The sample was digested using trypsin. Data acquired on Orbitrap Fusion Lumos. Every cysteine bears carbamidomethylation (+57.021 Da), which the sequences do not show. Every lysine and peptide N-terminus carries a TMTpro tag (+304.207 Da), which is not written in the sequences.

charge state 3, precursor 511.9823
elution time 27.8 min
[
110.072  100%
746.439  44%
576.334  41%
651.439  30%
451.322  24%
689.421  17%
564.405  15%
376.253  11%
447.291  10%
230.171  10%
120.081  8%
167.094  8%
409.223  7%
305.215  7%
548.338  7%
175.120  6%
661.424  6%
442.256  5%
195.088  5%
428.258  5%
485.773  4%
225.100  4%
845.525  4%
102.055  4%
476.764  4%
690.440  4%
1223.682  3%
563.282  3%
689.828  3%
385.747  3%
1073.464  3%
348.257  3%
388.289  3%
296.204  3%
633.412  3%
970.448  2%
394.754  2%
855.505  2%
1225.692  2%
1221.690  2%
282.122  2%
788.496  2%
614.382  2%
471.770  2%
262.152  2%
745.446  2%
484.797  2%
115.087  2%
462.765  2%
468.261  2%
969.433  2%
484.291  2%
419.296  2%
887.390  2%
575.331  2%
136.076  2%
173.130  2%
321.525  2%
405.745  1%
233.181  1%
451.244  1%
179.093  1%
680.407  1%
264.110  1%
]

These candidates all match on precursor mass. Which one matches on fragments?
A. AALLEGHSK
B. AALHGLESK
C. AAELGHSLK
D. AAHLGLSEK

Choice C, AAELGHSLK. Counting the matched b and y ions gives 3 for A, 3 for B, 13 for C and 3 for D.

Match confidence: 99%
Peaks accounted for: 451.32 [y1] | 564.41 [y2] | 651.44 [y3] | 788.50 [y4] | 394.75 [y4 2+] | 845.53 [y5] | 376.25 [b1] | 447.29 [b2] | 576.33 [b3] | 689.42 [b4] | 746.44 [b5] | 442.26 [b6 2+] | 485.77 [b7 2+] | 385.75 [y4-H2O 2+] | 476.76 [b7-H2O 2+] | 348.26 [a1] | 419.30 [a2] | 548.34 [a3] | 661.42 [a4] | 167.09 [internal GH-CO] | 195.09 [internal GH] | 225.10 [internal HS] | 264.11 [internal GHS-H2O] | 282.12 [internal GHS] | 102.06 [immonium E] | 110.07 [immonium H] | 305.22 [whole tag]